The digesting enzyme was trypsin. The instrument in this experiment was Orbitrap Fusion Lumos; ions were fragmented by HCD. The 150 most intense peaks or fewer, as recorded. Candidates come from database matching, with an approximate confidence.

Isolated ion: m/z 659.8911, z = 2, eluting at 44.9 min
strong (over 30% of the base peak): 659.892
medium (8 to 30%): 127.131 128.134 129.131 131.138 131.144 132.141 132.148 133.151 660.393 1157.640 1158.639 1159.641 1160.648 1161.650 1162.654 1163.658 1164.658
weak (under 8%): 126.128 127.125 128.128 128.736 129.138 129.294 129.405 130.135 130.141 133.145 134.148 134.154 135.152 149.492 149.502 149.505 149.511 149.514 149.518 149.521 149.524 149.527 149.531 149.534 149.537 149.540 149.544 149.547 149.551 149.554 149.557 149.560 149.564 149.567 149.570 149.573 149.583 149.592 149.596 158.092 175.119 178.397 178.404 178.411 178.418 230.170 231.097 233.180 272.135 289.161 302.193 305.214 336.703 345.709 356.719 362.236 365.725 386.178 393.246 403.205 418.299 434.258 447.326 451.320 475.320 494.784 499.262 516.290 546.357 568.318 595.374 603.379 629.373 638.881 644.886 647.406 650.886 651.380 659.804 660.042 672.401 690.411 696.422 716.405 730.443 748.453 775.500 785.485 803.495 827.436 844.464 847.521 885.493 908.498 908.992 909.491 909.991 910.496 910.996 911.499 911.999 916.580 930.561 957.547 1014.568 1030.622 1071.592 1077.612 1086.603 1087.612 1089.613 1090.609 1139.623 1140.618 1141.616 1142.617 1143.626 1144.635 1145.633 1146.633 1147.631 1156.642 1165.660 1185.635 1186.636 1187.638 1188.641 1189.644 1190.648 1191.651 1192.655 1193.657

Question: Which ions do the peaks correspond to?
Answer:
ion	m/z
y1 +R	175.119
y3 +GG	289.161
y4 +N	403.205
y5 +L	516.290
y6 +L	629.373
y7 +S	716.405
y8 +Q	844.464
y9 +I	957.547
b1 +[TMTpro]-G	362.236
b2 +I	475.320
b3 +Q	603.379
b4 +S	690.411
b5 +L	803.495
b6 +L	916.580
b7 +N	1030.622
y1-NH3	158.092
y3-NH3	272.135
y4-NH3	386.178
y5-NH3	499.262
y8-NH3	827.436
b4-H2O	672.401
b5-H2O	785.485
a2	447.326
a5	775.500
precursor-H2O^2	650.886
precursor-NH3^2	651.380
precursor^2	659.892
cleaved tag	305.214
reporter	126.128
reporter	127.125
reporter	127.131
reporter	128.128
reporter	128.134
reporter	129.131
reporter	129.138
reporter	130.135
reporter	130.141
reporter	131.138
reporter	131.144
reporter	132.141
reporter	132.148
reporter	133.145
reporter	133.151
reporter	134.148
reporter	134.154
reporter	135.152
precursor^2+i	660.393

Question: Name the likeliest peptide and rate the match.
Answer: [TMTpro]-GIQSLLNGGR (99%)

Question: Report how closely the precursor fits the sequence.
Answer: theoretical_mz=659.8917; error=-1.0 ppm.

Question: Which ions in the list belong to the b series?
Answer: b1, b2, b3, b4, b5, b6 and b7.

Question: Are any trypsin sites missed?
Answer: Zero missed sites.